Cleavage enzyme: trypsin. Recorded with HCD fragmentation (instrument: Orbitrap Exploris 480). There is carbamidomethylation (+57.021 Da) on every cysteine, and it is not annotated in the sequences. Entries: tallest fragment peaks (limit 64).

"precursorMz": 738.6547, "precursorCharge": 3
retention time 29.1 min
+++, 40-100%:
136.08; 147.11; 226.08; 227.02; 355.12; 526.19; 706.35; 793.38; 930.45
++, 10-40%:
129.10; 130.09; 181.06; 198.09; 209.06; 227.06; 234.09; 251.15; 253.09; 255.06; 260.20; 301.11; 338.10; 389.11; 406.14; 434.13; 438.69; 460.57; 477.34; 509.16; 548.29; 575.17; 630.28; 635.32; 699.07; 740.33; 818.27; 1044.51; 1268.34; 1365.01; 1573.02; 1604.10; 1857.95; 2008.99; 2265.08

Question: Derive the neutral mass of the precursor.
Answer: A neutral mass of 2212.942 Da follows from (m/z − 1.00728) × 3.

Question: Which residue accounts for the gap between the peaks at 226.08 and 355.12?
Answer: The separation is 129.04, consistent with glutamate (E) at residue mass 129.04.

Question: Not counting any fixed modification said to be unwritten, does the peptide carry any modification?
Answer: Yep: cyclisation to pyroglutamate on the N-terminus.

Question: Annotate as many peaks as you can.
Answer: 129.10 (y1-H2O), 130.09 (y1-NH3), 136.08 (imm. Y), 147.11 (y1), 198.09 (a2), 209.06 (b2-NH3), 226.08 (b2), 251.15 (internal HL), 253.09 (internal DH), 260.20 (y2), 301.11 (internal ENG), 338.10 (b3-NH3), 355.12 (b3), 406.14 (internal SASC), 509.16 (b5-NH3), 526.19 (b5), 548.29 (y4), 635.32 (y5), 706.35 (y6), 793.38 (y7), 930.45 (y8)

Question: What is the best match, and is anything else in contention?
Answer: (pyro)-QNENGEYTDHLHSASCQIK - 99%

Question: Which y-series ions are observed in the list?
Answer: y1, y2, y4, y5, y6, y7 and y8.